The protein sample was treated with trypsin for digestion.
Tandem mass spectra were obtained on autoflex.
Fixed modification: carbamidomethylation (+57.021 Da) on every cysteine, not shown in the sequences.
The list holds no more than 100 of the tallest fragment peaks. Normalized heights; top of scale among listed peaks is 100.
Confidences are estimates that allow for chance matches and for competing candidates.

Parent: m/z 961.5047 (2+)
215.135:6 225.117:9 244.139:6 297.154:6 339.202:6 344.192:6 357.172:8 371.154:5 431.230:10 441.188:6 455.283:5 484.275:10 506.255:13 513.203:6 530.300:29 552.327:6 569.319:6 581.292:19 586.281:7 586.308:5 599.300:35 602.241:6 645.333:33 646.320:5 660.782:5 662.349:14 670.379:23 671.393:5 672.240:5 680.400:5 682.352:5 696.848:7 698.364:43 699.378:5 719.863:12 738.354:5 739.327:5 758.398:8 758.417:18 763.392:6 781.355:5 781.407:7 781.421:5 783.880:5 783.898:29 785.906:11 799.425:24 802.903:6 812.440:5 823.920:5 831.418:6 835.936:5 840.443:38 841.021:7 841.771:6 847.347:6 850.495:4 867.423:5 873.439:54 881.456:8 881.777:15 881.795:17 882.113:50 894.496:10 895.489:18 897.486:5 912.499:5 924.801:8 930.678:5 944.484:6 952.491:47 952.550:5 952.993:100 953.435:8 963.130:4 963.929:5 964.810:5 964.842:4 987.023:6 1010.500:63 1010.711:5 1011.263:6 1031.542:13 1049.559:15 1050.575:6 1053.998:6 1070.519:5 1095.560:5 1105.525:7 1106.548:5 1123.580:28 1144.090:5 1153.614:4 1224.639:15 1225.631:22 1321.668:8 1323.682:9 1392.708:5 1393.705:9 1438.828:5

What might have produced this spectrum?
#1 EIIQDVTLHDLDVANAR, high, 99%

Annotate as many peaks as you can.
{"431.230": "y4+", "530.300": "y5+", "645.333": "y6+", "758.417": "y7+", "873.439": "y8+", "1010.500": "y9+", "1123.580": "y10+", "1224.639": "y11+", "1323.682": "y12+", "662.349": "y12++", "719.863": "y13++", "783.898": "y14++", "840.443": "y15++", "484.275": "b4+", "599.300": "b5+", "698.364": "b6+", "799.425": "b7+", "912.499": "b8+", "1049.559": "b9+", "1392.708": "b12+", "696.848": "b12++", "1106.548": "y10-NH3+", "831.418": "y15-H2O++", "581.292": "b5-H2O+", "781.407": "b7-H2O+", "894.496": "b8-H2O+", "895.489": "b8-NH3+", "1031.542": "b9-H2O+", "670.379": "a6+", "952.491": "precursor-H2O++", "952.993": "precursor-NH3++", "357.172": "int. IQD"}

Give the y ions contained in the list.
y4, y5, y6, y7, y8, y9, y10, y11, y12, y13, y14 and y15.